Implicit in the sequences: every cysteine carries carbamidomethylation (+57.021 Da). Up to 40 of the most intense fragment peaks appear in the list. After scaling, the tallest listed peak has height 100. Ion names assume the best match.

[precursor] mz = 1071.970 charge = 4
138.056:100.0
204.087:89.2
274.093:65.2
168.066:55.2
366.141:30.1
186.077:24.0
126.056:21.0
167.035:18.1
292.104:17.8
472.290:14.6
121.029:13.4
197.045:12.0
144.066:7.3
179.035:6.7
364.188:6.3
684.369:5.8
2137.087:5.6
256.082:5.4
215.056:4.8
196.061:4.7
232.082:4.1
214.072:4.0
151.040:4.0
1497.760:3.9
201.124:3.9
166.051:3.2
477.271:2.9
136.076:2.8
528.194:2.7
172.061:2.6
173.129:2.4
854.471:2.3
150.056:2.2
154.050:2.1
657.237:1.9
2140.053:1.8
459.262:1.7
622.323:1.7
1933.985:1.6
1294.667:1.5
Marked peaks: 472.290 y4, 684.369 y6 +PD, 854.471 y8 +GL, 1294.667 y12, 201.124 b2 +TV, 364.188 b3 +Y, 477.271 b4 +L, 459.262 b4-18, 622.323 b5-18, 173.129 a2, 138.056 oxonium HexNAc fragment, 144.066 oxonium HexNAc fragment, 168.066 oxonium HexNAc-2H2O, 186.077 oxonium HexNAc-H2O, 204.087 oxonium HexNAc, 366.141 oxonium HexHexNAc, 528.194 oxonium Hex2HexNAc, 1933.985 Y0, 2137.087 Y1, 136.076 imm. Y
Leading candidate: TVYLYPNQTGLPDPLSR plus an N-glycan near 2351 Da; its composition is open
Probability: 90%

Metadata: The sample analysed here came from Homo sapiens. Recorded for this sample: material: articular cartilage; extract: deep zone. The protein sample was treated with trypsin for digestion. The mass spectrometer used for acquisition was Q Exactive.